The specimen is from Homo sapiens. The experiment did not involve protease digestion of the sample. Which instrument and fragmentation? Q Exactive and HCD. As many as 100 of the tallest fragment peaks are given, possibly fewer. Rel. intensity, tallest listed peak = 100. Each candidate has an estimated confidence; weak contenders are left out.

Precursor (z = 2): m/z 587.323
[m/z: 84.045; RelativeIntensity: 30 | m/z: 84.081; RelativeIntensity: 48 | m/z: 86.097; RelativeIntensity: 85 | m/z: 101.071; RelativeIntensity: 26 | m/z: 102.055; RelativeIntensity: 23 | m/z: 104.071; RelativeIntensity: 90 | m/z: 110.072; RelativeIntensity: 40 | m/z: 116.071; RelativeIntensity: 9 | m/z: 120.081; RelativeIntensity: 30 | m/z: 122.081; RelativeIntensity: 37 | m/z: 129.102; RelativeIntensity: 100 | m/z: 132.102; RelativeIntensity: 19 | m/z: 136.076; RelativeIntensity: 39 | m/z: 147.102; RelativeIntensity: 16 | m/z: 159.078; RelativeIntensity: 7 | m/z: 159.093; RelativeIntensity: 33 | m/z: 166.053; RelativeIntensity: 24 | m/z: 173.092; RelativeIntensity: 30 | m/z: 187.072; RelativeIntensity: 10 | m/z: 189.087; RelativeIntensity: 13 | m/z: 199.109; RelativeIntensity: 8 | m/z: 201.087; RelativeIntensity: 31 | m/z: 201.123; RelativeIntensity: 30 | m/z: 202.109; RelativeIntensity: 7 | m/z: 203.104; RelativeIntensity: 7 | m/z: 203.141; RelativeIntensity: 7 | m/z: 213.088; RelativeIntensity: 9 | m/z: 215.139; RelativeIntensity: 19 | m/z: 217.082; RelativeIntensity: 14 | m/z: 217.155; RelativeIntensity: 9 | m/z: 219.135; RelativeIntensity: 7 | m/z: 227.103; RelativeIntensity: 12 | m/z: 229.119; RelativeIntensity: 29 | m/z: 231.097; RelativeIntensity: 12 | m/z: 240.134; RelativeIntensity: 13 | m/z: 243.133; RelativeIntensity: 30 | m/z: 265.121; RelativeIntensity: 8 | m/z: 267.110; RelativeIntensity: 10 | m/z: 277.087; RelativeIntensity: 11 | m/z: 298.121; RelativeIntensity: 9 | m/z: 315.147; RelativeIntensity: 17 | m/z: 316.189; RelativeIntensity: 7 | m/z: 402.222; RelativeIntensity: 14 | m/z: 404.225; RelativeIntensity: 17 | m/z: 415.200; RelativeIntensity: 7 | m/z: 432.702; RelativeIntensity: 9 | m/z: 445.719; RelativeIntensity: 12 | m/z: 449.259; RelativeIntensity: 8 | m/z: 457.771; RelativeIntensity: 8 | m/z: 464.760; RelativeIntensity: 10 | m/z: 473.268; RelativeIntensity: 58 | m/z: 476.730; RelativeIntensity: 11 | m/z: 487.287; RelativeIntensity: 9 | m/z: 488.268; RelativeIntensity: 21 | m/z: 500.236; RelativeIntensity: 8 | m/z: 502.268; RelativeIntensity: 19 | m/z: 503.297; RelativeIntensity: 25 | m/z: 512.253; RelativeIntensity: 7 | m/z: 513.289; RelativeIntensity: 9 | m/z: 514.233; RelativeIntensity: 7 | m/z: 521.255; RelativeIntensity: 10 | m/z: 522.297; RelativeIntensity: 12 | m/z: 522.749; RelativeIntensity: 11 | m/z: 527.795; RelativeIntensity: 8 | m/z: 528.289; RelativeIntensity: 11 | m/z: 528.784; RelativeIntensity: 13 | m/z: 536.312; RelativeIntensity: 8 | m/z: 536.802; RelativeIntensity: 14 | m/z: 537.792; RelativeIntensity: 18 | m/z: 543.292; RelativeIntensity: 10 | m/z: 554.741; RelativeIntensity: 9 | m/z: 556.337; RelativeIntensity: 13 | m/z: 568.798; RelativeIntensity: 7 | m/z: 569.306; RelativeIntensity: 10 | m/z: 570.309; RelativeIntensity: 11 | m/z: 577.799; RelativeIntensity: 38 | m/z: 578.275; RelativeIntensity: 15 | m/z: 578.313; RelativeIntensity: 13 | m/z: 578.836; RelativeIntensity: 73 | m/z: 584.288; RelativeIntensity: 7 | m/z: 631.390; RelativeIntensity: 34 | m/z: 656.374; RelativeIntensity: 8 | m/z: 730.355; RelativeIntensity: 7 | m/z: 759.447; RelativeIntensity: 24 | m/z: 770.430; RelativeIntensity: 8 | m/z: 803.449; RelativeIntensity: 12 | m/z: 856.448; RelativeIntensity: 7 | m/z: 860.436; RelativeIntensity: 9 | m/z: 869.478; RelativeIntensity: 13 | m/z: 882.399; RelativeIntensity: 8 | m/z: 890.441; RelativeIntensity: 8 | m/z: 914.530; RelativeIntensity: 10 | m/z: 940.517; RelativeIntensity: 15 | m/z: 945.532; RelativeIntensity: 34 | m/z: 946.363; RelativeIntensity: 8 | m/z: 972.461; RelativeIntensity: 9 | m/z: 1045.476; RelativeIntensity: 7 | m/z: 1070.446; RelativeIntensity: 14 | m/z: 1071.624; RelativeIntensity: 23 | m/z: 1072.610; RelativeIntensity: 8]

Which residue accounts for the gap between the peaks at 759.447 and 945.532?
The step is 186.085; tryptophan (W) has residue mass 186.079 and matches it.

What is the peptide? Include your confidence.
1. VEWQKVRQT (confidence 99%)

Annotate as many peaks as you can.
y3 404.225, y4 503.297, y5 631.390, y6 759.447, y7 945.532, y7^2 473.268, y8^2 537.792, b2 229.119, b3 415.200, b6 770.430, b8^2 527.795, y1-H2O 102.055, y2-NH3 231.097, y7-NH3^2 464.760, y8-H2O^2 528.784, a2 201.123, precursor-H2O^2 578.313, imm. E-H2O 84.045, imm. K-NH3 84.081, imm. Q 101.071, imm. W 159.093

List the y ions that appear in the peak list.
y3, y4, y5, y6, y7 and y8.

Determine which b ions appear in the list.
b2, b3, b6 and b8.

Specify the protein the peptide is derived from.
DCN1-like protein 5 (DCUN1D5, Q9BTE7), residues 228 to 236.